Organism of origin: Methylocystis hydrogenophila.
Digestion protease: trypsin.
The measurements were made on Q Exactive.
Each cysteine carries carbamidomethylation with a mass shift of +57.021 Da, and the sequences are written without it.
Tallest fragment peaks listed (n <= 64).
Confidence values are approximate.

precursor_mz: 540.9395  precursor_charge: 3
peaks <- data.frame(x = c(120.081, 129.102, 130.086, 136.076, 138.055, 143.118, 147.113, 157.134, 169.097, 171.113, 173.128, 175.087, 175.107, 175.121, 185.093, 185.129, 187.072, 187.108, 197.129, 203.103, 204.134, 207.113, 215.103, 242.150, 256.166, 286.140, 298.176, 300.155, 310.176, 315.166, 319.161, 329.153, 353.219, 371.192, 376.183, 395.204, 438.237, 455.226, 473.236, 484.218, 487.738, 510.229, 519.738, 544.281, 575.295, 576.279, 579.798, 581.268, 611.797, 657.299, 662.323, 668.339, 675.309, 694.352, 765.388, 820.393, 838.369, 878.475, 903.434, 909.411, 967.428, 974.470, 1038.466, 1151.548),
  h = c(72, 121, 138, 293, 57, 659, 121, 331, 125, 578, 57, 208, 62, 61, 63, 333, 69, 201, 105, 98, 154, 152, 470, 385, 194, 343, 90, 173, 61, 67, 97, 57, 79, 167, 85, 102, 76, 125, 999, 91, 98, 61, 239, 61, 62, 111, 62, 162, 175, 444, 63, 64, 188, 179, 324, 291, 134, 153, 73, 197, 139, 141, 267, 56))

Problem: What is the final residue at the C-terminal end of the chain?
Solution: The residue is lysine (K).

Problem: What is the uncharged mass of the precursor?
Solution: That works out to 1619.797 Da: (m/z − 1.00728) × 3.

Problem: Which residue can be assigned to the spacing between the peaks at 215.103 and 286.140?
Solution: The match is alanine (A): gap 71.037, residue mass 71.037.

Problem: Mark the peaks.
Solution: 147.11: y1 | 310.18: y2 | 438.24: y4 | 575.30: y5 | 662.32: y6 | 820.39: y8 | 967.43: y9 | 484.22: y9 2+ | 1038.47: y10 | 519.74: y10 2+ | 1151.55: y11 | 576.28: y11 2+ | 611.80: y12 2+ | 668.34: y13 2+ | 215.10: b2 | 286.14: b3 | 129.10: y1-H2O | 130.09: y1-NH3 | 903.43: y9-CH4SO | 974.47: y10-CH4SO | 487.74: y10-CH4SO 2+ | 544.28: y11-CH4SO 2+ | 579.80: y12-CH4SO 2+ | 187.11: a2 | 256.17: int(ALA) | 300.16: int(DAL) | 371.19: int(DALA) | 136.08: imm(Y)

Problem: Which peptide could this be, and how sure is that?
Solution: VDALAIAM(ox)GTSHGAYK - 99%